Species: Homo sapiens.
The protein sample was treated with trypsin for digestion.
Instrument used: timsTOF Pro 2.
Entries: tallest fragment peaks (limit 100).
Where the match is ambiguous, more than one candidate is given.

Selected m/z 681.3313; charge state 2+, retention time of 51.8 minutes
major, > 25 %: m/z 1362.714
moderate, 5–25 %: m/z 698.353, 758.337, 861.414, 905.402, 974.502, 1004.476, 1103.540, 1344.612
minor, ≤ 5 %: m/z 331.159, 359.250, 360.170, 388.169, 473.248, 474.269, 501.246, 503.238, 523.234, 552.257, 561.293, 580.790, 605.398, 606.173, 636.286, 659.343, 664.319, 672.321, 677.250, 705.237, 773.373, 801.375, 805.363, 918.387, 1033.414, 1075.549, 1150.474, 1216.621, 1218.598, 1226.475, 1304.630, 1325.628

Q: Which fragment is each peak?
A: y(4) = 474.27 | y(5) +S = 561.29 | y(6) +H = 698.35 | y(7) +Y = 861.41 | y(8) +L = 974.50 | y(9)++ +W = 580.79 | y(11) +SG = 1304.63 | b(4) = 388.17 | b(5) +L = 501.25 | b(6) +Y = 664.32 | b(7) +H = 801.38 | a(5) = 473.25 | a(7) = 773.37 | prec-H2O++ = 672.32

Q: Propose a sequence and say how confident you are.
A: GSGWLYHSDAIR
Confidence: secure
Probably co-isolated: RTAAENDFVVLK, 2+, precursor 681.87. Ions: y(5) = 605.40 | b(7) = 758.34 | b(8) = 905.40 | b(9) = 1004.48 | b(10) = 1103.54 | b(11) = 1216.62